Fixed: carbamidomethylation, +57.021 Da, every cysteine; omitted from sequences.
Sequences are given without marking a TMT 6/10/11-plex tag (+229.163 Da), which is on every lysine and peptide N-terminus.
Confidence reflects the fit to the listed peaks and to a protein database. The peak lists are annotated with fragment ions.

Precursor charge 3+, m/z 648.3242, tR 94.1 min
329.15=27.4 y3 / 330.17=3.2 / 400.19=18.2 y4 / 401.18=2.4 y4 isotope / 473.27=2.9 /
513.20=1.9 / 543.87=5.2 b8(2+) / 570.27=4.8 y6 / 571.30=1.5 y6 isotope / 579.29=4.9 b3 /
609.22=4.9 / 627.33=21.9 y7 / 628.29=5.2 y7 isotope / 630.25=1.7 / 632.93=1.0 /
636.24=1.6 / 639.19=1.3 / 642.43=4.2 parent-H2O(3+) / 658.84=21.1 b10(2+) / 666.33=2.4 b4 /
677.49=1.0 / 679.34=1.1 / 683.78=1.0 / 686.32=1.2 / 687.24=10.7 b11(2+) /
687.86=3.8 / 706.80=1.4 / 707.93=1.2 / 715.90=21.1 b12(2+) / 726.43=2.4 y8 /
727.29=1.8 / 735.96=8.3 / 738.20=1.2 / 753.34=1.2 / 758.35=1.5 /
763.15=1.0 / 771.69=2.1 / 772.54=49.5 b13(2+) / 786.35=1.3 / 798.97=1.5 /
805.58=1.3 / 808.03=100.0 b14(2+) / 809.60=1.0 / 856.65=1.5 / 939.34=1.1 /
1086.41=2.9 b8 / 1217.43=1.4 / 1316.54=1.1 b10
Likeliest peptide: SYVSSGEM[Oxidation]MVGGLAPGR (confidence 0.95)
Mods: oxidation on M8 | Monoisotopic mass: 1941.9491 Da | Error: +0.8 ppm | Explained intensity: 85% | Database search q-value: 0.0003 | Precursor neutral mass: 1941.951 Da

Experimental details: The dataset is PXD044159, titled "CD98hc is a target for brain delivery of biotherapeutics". Organism(s): Homo sapiens. The sample was digested using trypsin. The fragmentation method was CID, and the measurements were made on Orbitrap Fusion. The fragment scans are low resolution (about ±0.5 m/z).